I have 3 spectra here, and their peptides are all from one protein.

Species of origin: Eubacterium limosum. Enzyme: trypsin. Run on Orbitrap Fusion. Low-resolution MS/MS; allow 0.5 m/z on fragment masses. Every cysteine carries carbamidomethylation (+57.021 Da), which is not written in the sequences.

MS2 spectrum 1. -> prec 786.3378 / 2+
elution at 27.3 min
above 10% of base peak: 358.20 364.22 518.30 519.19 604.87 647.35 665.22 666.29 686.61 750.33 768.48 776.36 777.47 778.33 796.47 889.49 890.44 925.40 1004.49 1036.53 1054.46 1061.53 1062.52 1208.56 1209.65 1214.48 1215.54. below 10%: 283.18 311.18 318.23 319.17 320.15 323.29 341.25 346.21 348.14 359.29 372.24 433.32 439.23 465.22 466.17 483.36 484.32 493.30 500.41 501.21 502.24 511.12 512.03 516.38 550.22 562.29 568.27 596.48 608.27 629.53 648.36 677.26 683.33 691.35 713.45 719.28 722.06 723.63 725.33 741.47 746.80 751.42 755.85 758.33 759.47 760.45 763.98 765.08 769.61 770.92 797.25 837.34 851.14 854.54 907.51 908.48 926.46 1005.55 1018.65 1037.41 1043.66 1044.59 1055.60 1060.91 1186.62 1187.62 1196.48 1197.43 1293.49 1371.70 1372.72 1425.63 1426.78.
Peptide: EAYFGDIEECPNK
Assignment confidence: secure
Fragment ions: y3 = 358.20, y4 = 518.30, y5 = 647.35, y6 = 776.36, y7 = 889.49, y8 = 1004.49, y9 = 1061.53, y10 = 1208.56, y10 2+ = 604.87, y11 = 1371.70, y11 2+ = 686.61, y12 2+ = 722.06, b3 = 364.22, b4 = 511.12, b5 = 568.27, b6 = 683.33, b7 = 796.47, b8 = 925.40, b9 = 1054.46, b10 = 1214.48, y3-NH3 = 341.25, y4-NH3 = 501.21, y6-H2O = 758.33, b3-H2O = 346.21, b4-H2O = 493.30, b5-H2O = 550.22, b6-H2O = 665.22, b8-H2O = 907.51, b9-H2O = 1036.53, b10-H2O = 1196.48, b11-H2O = 1293.49, a4 = 483.36, y3 M+1 = 359.29, y4-NH3 M+1 = 502.24, b4 M+1 = 512.03, y4 M+1 = 519.19, y5 M+1 = 648.36, b6-H2O M+1 = 666.29, y7 M+1 = 890.44, b8-H2O M+1 = 908.48, b8 M+1 = 926.46, y8 M+1 = 1005.55, b9-H2O M+1 = 1037.41, b9 M+1 = 1055.60, y9 M+1 = 1062.52, b10-H2O M+1 = 1197.43, y10 M+1 = 1209.65, b10 M+1 = 1215.54, y11 M+1 = 1372.72

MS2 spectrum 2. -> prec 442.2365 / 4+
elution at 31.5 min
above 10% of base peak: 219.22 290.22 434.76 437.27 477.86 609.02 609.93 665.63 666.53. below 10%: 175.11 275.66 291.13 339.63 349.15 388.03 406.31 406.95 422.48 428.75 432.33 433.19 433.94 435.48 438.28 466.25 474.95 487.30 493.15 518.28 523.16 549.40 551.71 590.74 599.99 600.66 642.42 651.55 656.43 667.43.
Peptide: LTTDHLHIIGDIFDR
Assignment confidence: secure
Fragment ions: y1 = 175.11, y2 = 290.22, y3 = 437.27, y3 2+ = 219.22, b11 2+ = 609.02, b12 2+ = 665.63, b12-H2O 2+ = 656.43, y3 M+1 = 438.28

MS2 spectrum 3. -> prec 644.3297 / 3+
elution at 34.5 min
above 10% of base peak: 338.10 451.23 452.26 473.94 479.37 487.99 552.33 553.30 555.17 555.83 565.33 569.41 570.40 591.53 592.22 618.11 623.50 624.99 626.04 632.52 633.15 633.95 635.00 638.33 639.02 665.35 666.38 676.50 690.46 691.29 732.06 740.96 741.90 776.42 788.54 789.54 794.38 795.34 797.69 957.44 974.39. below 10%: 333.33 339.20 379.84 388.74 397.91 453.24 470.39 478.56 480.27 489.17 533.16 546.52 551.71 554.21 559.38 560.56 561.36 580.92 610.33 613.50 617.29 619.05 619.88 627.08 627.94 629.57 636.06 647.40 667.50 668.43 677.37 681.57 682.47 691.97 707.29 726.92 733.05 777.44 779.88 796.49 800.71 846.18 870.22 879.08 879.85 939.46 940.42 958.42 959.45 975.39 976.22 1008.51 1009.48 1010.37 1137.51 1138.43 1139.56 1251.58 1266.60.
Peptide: KGPYLDNWYELTIYR
Assignment confidence: secure
Fragment ions: y2 = 338.10, y3 = 451.23, y4 = 552.33, y5 = 665.35, y6 = 794.38, y7 = 957.44, y7 2+ = 479.37, b5 = 559.38, b8 = 974.39, b8 2+ = 487.99, b9 = 1137.51, b9 2+ = 569.41, b10 = 1266.60, b10 2+ = 633.95, b11 2+ = 690.46, b12 2+ = 740.96, b13 2+ = 797.69, b14 2+ = 879.08, y5-H2O = 647.40, y6-H2O = 776.42, y7-H2O = 939.46, b10-H2O 2+ = 624.99, b12-H2O 2+ = 732.06, b13-H2O 2+ or b7 = 788.54, precursor-H2O 3+ = 638.33, y3 M+1 = 452.26, y4 M+1 = 553.30, y5 M+1 = 666.38, y6 M+1 = 795.34, y7 M+1 = 958.42, b8 M+1 = 975.39

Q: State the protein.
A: Fructose-1,6-bisphosphatase class 3 (fbp, A0AAC9W1U4).

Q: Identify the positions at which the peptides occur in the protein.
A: KGPYLDNWYELTIYR (110-124), LTTDHLHIIGDIFDR (197-211), EAYFGDIEECPNK (460-472).

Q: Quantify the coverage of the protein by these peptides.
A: The sequence coverage is 43 of 662 residues, equal to 6%.